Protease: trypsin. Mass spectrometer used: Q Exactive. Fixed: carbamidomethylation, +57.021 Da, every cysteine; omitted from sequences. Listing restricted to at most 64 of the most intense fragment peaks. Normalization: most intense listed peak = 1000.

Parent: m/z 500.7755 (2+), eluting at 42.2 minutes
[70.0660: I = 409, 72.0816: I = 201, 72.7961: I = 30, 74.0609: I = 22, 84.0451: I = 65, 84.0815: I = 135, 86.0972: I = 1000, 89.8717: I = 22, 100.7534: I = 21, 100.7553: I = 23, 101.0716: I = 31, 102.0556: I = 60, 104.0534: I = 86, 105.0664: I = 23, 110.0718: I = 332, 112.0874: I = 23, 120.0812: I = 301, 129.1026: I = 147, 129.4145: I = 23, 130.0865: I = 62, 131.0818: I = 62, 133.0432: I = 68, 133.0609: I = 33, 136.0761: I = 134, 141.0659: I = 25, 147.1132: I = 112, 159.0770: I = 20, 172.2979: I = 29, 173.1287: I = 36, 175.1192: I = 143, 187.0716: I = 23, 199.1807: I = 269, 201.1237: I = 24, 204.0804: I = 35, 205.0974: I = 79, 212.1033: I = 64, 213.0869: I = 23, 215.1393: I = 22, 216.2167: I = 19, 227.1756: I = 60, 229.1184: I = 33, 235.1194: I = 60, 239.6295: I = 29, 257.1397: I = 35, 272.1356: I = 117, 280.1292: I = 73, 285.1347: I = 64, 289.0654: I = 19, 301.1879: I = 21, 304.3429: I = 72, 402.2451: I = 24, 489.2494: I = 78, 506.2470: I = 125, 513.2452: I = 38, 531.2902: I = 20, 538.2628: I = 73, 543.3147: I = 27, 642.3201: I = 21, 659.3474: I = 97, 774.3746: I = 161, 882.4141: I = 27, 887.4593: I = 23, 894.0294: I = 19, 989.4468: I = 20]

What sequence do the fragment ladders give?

The uncharged mass of the precursor at m/z 500.7755 (2+) is 999.536 Da.

The y series is read from the C-terminus and starts from water plus a proton (19.018):
y1 175.1192: +156.1014 = R
y3 402.2451: +227.1259 = a gap that fits A + R, or L/I + N, or Q + V (order open)
y4 531.2902: +129.0451 = E
y5 659.3474: +128.0572 = Q
y6 774.3746: +115.0272 = D
y7 887.4593: +113.0847 = L/I
The last y ion falls 113.08 short of MH+, which corresponds to L/I

Putting the steps together: LLDQE<gap 227.1259>R. This is not a full sequence. Any L could be I.

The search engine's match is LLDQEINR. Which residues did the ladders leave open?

Gap 227.1259 -> IN (227.127)
Whole peptide: calculated 999.535 Da, measured 999.536.

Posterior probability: 99%
Peaks accounted for:
84.0451: Imm-E-18
86.0972: Imm-L/I
101.0716: Imm-Q
102.0556: Imm-E
112.0874: Imm-R-17
175.1192: y1
199.1807: a2
227.1756: b2
257.1397: y4-18(2+)
272.1356: y2-17
402.2451: y3
531.2902: y4
642.3201: y5-17
659.3474: y5
774.3746: y6
887.4593: y7